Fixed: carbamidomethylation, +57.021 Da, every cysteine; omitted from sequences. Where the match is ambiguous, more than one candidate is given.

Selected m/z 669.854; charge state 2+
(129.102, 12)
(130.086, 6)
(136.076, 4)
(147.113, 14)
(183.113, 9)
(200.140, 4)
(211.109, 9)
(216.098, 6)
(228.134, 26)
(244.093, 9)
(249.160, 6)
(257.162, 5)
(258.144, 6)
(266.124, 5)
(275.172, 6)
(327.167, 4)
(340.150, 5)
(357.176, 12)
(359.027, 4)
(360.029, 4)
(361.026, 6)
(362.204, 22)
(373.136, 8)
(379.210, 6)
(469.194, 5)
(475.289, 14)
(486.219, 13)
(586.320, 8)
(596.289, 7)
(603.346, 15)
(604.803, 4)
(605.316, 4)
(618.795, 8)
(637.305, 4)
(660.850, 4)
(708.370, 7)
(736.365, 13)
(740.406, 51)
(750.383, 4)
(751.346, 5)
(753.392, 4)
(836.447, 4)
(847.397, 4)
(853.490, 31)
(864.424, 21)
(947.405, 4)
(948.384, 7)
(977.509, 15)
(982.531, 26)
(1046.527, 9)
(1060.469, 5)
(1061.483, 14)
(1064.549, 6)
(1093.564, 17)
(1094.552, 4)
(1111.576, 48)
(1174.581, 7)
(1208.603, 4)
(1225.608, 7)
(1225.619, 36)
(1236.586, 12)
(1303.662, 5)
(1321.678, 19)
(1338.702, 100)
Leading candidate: LNEEIHQLSQK
How sure: 0.50
Other possibilities: LNEELHQLSQK [0.50]
I/L variants: identical fragment masses.
Peak identities, taking the likeliest candidate: {"147.113": "y(1)", "275.172": "y(2)", "362.204": "y(3)", "475.289": "y(4)", "603.346": "y(5)", "740.406": "y(6)", "853.490": "y(7)", "982.531": "y(8)", "1111.576": "y(9)", "1225.619": "y(10)", "228.134": "b(2)", "357.176": "b(3)", "486.219": "b(4)", "736.365": "b(6)", "864.424": "b(7)", "977.509": "b(8)", "1064.549": "b(9)", "129.102": "y(1)-H2O", "130.086": "y(1)-NH3", "257.162": "y(2)-H2O", "258.144": "y(2)-NH3", "586.320": "y(5)-NH3", "1093.564": "y(9)-H2O", "1094.552": "y(9)-NH3", "1208.603": "y(10)-NH3", "604.803": "y(10)-NH3 2+", "211.109": "b(2)-NH3", "340.150": "b(3)-NH3", "469.194": "b(4)-NH3", "847.397": "b(7)-NH3", "1046.527": "b(9)-H2O", "1174.581": "b(10)-H2O", "200.140": "a(2)", "708.370": "a(6)", "660.850": "parent-H2O 2+", "1338.702": "parent", "216.098": "internal SQ", "244.093": "internal NE", "266.124": "internal HQ", "373.136": "internal NEE", "379.210": "internal IHQ"}

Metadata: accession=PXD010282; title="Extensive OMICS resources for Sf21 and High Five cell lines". Species listed for the study: Spodoptera frugiperda and Trichoplusia ni. Cleaved with trypsin. Fragment peaks have been charge-reduced to 1+ wherever their charge could be determined.